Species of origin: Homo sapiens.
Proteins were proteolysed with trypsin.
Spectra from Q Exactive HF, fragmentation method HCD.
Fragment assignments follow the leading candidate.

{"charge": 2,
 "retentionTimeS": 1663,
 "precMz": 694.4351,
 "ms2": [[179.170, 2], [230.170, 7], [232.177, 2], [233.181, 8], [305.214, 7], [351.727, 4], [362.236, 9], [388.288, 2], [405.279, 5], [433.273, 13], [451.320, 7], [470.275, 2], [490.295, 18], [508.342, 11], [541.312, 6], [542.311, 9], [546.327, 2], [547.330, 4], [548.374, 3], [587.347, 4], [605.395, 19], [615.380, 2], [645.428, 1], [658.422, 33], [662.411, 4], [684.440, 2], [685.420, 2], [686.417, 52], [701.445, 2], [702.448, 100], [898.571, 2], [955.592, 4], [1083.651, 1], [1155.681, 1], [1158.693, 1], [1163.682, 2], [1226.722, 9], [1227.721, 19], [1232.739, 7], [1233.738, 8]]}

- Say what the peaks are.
  451.320: y1, 508.342: y2, 605.395: y3, 702.448: y4, 351.727: y4 2+, 898.571: y6, 955.592: y7, 362.236: b1, 433.273: b2, 490.295: b3, 587.347: b4, 686.417: b5, 684.440: y4-H2O, 405.279: a2, 658.422: a5, 685.420: prec-H2O 2+, 305.214: cleaved tag

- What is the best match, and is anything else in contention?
  [TMTpro]-GAGPVPPGK[TMTpro] (confidence 99%)